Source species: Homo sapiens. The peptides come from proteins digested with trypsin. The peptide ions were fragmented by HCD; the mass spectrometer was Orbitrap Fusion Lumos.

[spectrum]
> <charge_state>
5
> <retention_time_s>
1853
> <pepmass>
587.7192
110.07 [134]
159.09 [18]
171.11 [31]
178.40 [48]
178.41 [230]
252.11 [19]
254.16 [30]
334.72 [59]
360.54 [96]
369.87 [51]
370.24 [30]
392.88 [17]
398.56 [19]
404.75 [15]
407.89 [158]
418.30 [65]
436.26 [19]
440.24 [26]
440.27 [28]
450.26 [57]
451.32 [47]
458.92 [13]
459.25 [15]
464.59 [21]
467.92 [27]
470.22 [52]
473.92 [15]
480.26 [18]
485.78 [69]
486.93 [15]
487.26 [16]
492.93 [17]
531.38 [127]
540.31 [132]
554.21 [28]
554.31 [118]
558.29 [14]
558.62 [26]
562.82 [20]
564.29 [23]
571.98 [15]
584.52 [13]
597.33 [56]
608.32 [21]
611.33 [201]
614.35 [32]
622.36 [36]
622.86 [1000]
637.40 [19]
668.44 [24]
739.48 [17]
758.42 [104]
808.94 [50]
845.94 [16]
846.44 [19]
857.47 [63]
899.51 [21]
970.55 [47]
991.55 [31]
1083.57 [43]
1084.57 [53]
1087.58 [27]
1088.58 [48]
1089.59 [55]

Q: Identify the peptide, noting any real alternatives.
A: [TMTpro]-LLHAC[Carbamidomethyl]AHNPTGVDPRPEQWK[TMTpro]
Estimated confidence: secure, 99%

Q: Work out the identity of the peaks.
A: 451.32: y1; 637.40: y2; 991.55: y5; 622.86: y7^2; 758.42: y10^2; 808.94: y11^2; 857.47: y12^2; 571.98: y12^3; 418.30: b1; 531.38: b2; 668.44: b3; 334.72: b3^2; 739.48: b4; 370.24: b4^2; 899.51: b5; 450.26: b5^2; 970.55: b6; 485.78: b6^2; 554.31: b7^2; 369.87: b7^3; 611.33: b8^2; 407.89: b8^3; 440.24: b9^3; 473.92: b10^3; 492.93: b11^3; 845.94: b13^2; 564.29: b13^3; 614.35: y7-NH3^2; 1089.59: b7-H2O; 252.11: int(HN); 254.16: int(PR); 470.22: int(PTGVD); 480.26: int(PRPE); 608.32: int(PRPEQ); 110.07: imm H; 159.09: imm W; 846.44: b13^2 isotope

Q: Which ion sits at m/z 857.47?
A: m/z 857.47 = y12^2; the last 12 residues (PTGVDPRPEQWK), charge 2+.

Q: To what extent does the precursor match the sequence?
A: We calculate m/z 587.7189, so the error is +0.6 ppm.